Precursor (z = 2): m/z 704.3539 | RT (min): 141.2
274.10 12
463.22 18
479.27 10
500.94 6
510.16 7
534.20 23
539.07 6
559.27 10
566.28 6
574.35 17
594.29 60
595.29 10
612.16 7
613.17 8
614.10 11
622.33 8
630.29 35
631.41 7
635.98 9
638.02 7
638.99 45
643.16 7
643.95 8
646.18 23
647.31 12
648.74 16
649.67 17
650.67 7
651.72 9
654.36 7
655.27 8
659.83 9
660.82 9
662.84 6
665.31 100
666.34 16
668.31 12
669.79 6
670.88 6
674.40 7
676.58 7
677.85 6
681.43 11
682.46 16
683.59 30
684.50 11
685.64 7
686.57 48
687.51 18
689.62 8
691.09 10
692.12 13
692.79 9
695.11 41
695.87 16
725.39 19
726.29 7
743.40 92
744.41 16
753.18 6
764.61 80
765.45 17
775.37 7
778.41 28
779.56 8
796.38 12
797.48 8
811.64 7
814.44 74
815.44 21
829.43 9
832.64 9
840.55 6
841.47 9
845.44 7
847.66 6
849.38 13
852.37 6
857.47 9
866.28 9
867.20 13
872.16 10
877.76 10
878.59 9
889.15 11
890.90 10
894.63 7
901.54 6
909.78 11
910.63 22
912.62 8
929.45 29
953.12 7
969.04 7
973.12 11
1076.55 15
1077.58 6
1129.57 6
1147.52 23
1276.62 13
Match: LTSEQALADFAEL, confident
Modifications: none; Monoisotopic mass: 1406.6929 Da; Error: +0.2 ppm; Intensity explained: 43%; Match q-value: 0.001; Species: Homo sapiens; Precursor neutral mass: 1406.693 Da; Residues the ladder does not order: L1-Q5
Ion assignments:
* 665.31 = y6+
* 743.40 = b7+
* 814.44 = b8+
* 594.29 = y5+
* 695.11 = precursor-H2O++
* 630.29 = b6+
* 929.45 = b9+
* 778.41 = y7+
* 1147.52 = b11+
* 815.44 = b8+ 13C
* 725.39 = b7-H2O+
* 744.41 = b7+ 13C
* 666.34 = y6+ 13C
* 1076.55 = b10+
* 849.38 = y8+
* 1276.62 = b12+
* 274.10 = a3+
* 796.38 = b8-H2O+
* 595.29 = y5+ 13C
* 479.27 = y4+
* 559.27 = b5+
* 779.56 = y7+ 13C
* 631.41 = b6+ 13C
* 901.54 = a9+
* 1077.58 = b10+ 13C
* 1129.57 = b11-H2O+

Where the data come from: This one is from Homo sapiens. Conditions of this sample: method: Orbitrap Fusion Lumos, chymotrypsin digest, CID. Digestion enzyme: chymotrypsin. Fragment ions were generated by CID. Expect fragment mass errors of up to 0.5 m/z.